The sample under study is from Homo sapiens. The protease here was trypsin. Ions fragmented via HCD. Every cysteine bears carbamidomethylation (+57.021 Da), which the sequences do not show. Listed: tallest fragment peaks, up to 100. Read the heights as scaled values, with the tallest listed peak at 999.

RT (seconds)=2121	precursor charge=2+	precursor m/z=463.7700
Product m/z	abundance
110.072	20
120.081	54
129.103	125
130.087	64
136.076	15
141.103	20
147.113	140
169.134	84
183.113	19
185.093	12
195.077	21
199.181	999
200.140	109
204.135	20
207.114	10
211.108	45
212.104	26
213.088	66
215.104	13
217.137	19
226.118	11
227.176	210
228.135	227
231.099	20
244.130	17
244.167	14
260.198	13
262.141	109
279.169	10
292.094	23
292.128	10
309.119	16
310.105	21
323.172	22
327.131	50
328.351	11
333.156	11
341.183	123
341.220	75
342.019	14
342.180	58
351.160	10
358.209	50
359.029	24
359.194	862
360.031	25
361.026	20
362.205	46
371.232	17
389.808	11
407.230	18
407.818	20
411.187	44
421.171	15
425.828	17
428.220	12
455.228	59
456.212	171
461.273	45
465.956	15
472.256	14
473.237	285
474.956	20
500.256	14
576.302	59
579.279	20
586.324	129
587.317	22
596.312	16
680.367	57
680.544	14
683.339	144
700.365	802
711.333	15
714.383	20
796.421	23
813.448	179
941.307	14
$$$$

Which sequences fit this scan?
LLNINPN(+0.98)K, confident, 99%

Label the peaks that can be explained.
129.103 = y1-H2O | 130.087 = y1-NH3 | 147.113 = y1 | 185.093 = internal-PN(+0.98)-CO | 199.181 = a2 | 200.140 = internal-LN-CO | 212.104 = internal-NP | 213.088 = internal-PN(+0.98) | 227.176 = b2 | 228.135 = internal-LN | 244.130 = y2-H2O | 262.141 = y2 | 327.131 = internal-NPN(+0.98) | 341.183 = y3-H2O | 341.220 = b3 | 342.180 = internal-NIN | 359.194 = y3 | 407.230 = y7 2+ | 455.228 = y4-H2O | 456.212 = y4-NH3 | 473.237 = y4 | 586.324 = y5 | 683.339 = y6-NH3 | 700.365 = y6 | 796.421 = y7-NH3 | 813.448 = y7

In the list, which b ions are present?
b2 and b3.

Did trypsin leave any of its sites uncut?
There are none.

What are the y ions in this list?
y1, y2, y3, y4, y5, y6 and y7.